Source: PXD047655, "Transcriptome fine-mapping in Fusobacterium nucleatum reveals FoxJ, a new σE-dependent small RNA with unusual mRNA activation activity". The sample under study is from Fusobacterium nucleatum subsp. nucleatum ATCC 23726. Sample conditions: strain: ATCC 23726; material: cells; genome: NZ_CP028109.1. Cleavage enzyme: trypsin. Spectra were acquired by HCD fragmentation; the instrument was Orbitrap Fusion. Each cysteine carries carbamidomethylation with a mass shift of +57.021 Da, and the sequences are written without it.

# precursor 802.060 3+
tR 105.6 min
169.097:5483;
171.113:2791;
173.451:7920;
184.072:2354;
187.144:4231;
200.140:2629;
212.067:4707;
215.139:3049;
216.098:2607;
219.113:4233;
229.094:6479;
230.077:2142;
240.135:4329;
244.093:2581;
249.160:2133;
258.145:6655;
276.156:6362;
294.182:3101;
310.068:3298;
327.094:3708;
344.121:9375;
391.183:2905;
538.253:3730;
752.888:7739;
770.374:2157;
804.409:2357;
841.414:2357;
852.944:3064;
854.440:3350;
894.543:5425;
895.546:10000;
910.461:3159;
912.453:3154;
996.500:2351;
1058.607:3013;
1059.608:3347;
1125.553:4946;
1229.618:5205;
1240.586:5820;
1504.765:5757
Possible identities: {"NNDLQDSLPSADRVVEIFDEK": "90%"}
Molecular formula: C102H162N28O39 | Theoretical neutral mass: 2403.1554 Da | Cleavages seen: 8 of 20 | Protein: ABC transporter, ATP-binding protein (lmrA, D5RAK7) | Protein positions: 303-323 | Taxon: Fusobacterium nucleatum
Peaks accounted for:
m/z 212.07: b(2)-NH3
m/z 229.09: b(2)
m/z 258.15: y(2)-H2O
m/z 276.16: y(2)
m/z 327.09: b(3)-NH3
m/z 344.12: b(3)
m/z 391.18: y(3)
m/z 538.25: y(4)
m/z 752.89: y(13)^2
m/z 852.94: y(15)^2
m/z 910.46: y(16)^2
m/z 1504.77: y(13)